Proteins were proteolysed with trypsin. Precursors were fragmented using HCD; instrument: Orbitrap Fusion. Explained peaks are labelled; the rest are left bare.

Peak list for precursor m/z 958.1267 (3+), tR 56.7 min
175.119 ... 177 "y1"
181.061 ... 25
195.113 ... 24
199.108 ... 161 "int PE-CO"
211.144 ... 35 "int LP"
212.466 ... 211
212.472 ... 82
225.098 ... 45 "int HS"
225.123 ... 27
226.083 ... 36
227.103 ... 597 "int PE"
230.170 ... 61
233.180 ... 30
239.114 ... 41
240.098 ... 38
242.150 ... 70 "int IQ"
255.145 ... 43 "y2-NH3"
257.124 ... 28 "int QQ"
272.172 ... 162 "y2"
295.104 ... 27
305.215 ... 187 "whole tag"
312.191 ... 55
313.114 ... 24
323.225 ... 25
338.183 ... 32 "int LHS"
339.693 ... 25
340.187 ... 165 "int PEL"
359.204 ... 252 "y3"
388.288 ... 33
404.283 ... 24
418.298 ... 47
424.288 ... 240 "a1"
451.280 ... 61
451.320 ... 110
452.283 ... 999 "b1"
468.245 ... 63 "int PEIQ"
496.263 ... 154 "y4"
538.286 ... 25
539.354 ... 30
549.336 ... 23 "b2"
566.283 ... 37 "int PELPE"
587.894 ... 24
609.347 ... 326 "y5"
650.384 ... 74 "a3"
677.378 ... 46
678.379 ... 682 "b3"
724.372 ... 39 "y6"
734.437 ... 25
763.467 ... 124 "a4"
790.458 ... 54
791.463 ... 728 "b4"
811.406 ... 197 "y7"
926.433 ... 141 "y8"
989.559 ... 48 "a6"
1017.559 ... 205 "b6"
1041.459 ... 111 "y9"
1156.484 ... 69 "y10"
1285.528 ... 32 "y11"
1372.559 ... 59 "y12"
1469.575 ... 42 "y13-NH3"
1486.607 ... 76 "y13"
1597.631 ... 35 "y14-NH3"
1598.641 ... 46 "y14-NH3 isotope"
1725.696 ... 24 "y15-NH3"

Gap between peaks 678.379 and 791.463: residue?
The gap comes to 113.084. The residue that fits is leucine or isoleucine (L/I), residue mass 113.084.

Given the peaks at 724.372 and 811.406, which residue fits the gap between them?
Gap 87.034: serine (S), residue mass 87.032.

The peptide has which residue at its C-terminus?
That is arginine (R).

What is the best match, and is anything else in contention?
(+304.21)-FPELPEIQQNSEDDDSDLHSPR - 99%

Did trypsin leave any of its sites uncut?
It has none.